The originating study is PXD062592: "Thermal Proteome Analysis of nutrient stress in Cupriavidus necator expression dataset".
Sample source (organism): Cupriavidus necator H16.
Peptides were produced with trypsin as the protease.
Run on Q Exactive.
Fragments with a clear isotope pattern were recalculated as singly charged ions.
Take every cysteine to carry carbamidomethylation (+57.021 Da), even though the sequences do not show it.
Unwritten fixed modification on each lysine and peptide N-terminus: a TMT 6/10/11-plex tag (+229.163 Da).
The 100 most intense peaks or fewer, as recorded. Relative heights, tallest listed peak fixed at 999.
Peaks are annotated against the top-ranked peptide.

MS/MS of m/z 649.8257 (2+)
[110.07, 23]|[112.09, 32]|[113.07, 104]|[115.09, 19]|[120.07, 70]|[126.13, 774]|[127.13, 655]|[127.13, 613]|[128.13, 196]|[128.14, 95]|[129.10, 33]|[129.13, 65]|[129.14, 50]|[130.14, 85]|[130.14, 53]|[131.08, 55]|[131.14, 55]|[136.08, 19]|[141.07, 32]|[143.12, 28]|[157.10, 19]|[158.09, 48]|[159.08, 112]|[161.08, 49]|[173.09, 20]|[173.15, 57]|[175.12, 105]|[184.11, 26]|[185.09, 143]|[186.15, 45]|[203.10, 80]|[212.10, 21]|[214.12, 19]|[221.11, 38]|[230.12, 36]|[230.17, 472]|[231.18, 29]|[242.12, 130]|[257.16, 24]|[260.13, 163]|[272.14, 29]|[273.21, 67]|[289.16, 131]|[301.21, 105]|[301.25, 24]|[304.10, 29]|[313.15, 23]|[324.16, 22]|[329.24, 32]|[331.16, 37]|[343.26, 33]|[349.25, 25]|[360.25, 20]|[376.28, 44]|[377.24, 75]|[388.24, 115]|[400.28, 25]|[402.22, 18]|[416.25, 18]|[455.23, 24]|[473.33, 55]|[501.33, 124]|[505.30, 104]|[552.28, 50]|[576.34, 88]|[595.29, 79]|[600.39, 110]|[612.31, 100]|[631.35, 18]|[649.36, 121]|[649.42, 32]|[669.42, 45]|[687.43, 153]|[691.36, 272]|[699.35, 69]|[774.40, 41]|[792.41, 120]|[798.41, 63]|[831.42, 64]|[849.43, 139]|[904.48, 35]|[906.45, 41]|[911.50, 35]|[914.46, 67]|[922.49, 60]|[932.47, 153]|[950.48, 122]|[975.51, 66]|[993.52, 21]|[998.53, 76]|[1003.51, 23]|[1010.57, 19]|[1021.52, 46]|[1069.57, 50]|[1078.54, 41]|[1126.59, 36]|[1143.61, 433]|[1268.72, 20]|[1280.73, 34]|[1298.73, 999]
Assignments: 120.07 y1 | 221.11 y2 | 377.24 b1 | 505.30 b2 | 576.34 b3 | 691.36 b4 | 792.41 b5 | 849.43 b6 | 950.48 b7 | 1021.52 b8 | 1078.54 b9 | 203.10 y2-H2O | 260.13 y3-H2O | 331.16 y4-H2O | 774.40 b5-H2O | 831.42 b6-H2O | 932.47 b7-H2O | 1003.51 b8-H2O | 349.25 a1 | 922.49 a7 | 993.52 a8 | 212.10 internal GTA-H2O | 230.12 internal GTA | 230.17 cleaved tag | 126.13 tag reporter | 127.13 tag reporter | 127.13 tag reporter | 128.13 tag reporter | 128.14 tag reporter | 129.13 tag reporter | 129.14 tag reporter | 130.14 tag reporter | 130.14 tag reporter | 131.14 tag reporter | 231.18 cleaved tag iso1
Best candidate: FQADTGTAGTT (99%)
Mods: only the fixed ones
Formula: C52[13C]4H88N13[15N]O21
Calculated mass: 1297.6353 Da
Mass error: +1.2 ppm
Matched intensity: 51%
Bond coverage: 10 of 10
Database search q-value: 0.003
Precursor neutral mass: 1297.637 Da
Cleavage: one end was not made by the enzyme
Stretches of unproven order: none